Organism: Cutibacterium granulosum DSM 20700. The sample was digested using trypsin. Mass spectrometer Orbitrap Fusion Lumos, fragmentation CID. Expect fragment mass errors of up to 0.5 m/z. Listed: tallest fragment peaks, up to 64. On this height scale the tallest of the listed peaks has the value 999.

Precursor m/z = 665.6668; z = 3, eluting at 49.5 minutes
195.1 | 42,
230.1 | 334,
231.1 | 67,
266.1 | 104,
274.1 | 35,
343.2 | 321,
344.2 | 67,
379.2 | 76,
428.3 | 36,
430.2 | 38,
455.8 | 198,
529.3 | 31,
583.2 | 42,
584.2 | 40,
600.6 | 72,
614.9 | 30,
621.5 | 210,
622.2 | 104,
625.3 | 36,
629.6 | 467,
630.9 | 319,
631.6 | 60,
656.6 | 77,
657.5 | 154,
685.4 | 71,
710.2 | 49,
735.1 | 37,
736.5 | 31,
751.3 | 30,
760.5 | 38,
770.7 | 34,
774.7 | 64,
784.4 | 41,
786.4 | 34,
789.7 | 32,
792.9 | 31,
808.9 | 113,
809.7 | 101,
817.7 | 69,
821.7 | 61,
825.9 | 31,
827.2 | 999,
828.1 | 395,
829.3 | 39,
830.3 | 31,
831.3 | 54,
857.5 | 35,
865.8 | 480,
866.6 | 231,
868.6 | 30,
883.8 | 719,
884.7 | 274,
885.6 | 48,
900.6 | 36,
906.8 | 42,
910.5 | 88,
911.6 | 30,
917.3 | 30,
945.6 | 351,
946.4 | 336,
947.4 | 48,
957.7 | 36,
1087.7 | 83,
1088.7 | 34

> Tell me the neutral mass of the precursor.
Evaluating 3 × (m/z − 1.00728) gives 1993.979 Da.

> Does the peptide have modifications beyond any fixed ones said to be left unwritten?
Yes, the peptide is modified: carbamidomethylation on C16.

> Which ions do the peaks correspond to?
230.1 is b(2)+ | 266.1 is y(2)+ | 343.2 is b(3)+ | 379.2 is y(3)+ | 808.9 is b(14)++ | 827.2 is y(14)++ | 865.8 is b(15)++ | 883.8 is y(15)++ | 945.6 is b(16)++

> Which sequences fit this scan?
TQLPMRPVDEIHAQLC(+57.02)S (0.99)

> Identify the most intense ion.
m/z 827.2: y(14)++, the last 14 residues (PMRPVDEIHAQLCS), charge 2+.